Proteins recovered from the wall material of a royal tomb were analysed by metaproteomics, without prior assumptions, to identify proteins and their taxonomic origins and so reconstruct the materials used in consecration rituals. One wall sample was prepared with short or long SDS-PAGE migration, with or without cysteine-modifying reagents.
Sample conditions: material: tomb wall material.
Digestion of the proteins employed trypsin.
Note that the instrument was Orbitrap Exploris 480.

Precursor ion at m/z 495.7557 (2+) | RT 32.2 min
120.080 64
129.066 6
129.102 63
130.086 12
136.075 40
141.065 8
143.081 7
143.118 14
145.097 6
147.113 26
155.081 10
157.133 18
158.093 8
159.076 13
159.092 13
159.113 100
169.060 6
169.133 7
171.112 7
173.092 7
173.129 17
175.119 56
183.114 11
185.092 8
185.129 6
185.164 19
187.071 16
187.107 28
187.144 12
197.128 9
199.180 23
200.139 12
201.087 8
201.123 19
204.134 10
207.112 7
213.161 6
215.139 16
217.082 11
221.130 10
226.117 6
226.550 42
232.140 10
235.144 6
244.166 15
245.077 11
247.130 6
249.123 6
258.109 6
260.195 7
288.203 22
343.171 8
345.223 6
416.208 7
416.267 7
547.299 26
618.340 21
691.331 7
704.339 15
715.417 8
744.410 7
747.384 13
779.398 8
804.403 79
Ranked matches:
1. SVGEAMALGR, probability 0.50
2. SVGEAMAIGR, probability 0.50
Observed mass: 989.497 Da
Fragment annotation for the leading candidate:
158.093 y1-17
159.113 a2
175.119 y1
187.107 b2
226.117 b3-18
232.140 y2
258.109 int GEA
345.223 y3
416.267 y4
547.299 y5
618.340 y6
747.384 y7
804.403 y8